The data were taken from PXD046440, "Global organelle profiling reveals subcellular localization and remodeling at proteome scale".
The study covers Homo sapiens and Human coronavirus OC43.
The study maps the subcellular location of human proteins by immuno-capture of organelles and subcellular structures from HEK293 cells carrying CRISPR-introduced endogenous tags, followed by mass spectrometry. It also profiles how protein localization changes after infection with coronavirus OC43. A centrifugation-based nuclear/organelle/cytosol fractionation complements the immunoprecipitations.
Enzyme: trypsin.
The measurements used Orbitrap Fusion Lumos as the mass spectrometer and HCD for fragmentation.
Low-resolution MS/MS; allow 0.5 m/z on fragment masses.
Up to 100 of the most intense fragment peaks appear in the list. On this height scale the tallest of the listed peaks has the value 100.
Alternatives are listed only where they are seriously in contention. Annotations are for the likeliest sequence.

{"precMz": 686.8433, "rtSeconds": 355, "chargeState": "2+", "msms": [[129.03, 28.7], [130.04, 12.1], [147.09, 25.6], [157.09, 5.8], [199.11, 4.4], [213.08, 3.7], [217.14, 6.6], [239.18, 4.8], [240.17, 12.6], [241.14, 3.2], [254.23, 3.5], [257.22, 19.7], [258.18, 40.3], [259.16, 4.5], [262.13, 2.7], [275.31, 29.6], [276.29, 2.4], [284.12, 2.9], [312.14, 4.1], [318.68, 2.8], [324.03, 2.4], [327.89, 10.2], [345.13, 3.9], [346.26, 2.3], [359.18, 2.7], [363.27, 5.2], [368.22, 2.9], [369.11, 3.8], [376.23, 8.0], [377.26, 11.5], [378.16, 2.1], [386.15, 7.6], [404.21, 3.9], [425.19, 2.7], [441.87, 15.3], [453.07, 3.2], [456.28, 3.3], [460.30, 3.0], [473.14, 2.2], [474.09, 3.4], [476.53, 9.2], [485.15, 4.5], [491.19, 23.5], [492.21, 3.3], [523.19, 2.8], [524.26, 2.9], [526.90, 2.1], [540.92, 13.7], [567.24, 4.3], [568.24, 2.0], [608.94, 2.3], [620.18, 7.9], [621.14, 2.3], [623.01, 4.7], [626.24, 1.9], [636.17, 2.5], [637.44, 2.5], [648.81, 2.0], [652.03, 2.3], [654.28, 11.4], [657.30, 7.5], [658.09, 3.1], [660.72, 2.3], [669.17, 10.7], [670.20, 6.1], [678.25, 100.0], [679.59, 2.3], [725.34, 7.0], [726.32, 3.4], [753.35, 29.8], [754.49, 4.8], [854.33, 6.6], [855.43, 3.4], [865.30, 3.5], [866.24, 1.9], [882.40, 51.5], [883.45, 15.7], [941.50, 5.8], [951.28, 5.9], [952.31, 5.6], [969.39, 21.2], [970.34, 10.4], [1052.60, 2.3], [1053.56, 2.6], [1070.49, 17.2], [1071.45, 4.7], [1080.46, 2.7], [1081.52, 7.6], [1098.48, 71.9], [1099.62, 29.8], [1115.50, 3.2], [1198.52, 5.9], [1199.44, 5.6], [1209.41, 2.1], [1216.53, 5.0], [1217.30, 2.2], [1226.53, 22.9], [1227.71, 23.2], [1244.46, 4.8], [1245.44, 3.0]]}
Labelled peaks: 147.09 y(1) +K; 275.31 y(2) +Q; 404.21 y(3) +E; 491.19 y(4) +S; 620.18 y(5) +E; 1216.53 y(11); 254.23 b(2) +RP; 567.24 b(5) +QAN; 654.28 b(6) +S; 327.89 b(6)++; 753.35 b(7) +V; 377.26 b(7)++; 882.40 b(8) +E; 441.87 b(8)++; 969.39 b(9) +S; 1098.48 b(10) +E; 1226.53 b(11) +Q; 257.22 y(2)-H2O; 258.18 y(2)-NH3; 386.15 y(3)-H2O; 865.30 b(8)-NH3; 1080.46 b(10)-H2O; 1081.52 b(10)-NH3; 1209.41 b(11)-NH3; 425.19 a(4); 725.34 a(7); 1070.49 a(10); 129.03 a(1) or y(1)-H2O; 678.25 parent-H2O++; 492.21 y(4) isotope; 568.24 b(5) isotope; 621.14 y(5) isotope; 754.49 b(7) isotope; 866.24 b(8)-NH3 isotope; 883.45 b(8) isotope; 970.34 b(9) isotope; 1099.62 b(10) isotope
Plausible peptides:
1. RPQANSVESEQK [0.99]
Formula: C55H93N19O22 | Calculated monoisotopic mass: 1371.6743 Da | Mass error: -1.6 ppm | Explained intensity: 69% | Backbone bonds with an ion: 9 of 11 | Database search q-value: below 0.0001 | Measured neutral mass: 1371.672 Da